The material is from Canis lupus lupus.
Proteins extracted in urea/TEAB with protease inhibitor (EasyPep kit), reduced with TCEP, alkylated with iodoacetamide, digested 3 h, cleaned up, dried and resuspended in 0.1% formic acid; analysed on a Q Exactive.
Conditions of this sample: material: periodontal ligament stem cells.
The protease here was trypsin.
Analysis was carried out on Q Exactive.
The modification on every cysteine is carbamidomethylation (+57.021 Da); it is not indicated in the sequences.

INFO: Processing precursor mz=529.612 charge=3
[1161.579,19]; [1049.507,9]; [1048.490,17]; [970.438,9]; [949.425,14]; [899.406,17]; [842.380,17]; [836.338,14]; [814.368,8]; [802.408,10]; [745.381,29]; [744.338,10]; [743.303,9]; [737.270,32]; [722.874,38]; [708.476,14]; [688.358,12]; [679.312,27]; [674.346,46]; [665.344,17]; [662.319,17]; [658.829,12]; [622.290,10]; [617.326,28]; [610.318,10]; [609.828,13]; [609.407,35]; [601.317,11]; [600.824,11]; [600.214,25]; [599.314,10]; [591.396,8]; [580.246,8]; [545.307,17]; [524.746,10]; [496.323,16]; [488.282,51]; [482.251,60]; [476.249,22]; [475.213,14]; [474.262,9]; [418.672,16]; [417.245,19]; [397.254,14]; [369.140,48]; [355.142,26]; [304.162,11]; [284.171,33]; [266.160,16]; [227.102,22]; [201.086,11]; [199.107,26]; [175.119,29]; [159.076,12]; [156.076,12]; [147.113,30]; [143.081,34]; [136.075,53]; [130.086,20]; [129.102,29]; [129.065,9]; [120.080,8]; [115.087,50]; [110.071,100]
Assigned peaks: 147.113 y1 +K; 284.171 y2 +H; 397.254 y3 +L; 496.323 y4 +V; 609.407 y5 +L; 708.476 y6 +V; 545.307 y9++ +EDH; 609.828 y10++ +E; 674.346 y11++ +E; 722.874 y12++ +P; 482.251 y12+++; 143.081 b2 +AA; 129.102 y1-H2O; 130.086 y1-NH3; 266.160 y2-H2O; 600.824 y10-H2O++; 601.317 y10-NH3++; 665.344 y11-H2O++; 115.087 a2; 600.214 int(PEEED); 737.270 int(PEEEDH); 110.071 immonium H
Peptide: AAPEEEDHVLVLHK, probability 0.99
PTMs: none | Chemical formula: C70H111N19O23 | Explained intensity: 47% | Cleavages seen: 10 of 13 | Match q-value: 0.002 | From protein: Protein disulfide-isomerase (P4HB, A0A8C0RUF5) | Location: 20-33 | Organism: Canis lupus | Neutral mass: 1585.814 Da | Specificity: one end was not made by the enzyme | Residues whose order the peaks leave open: E6-H8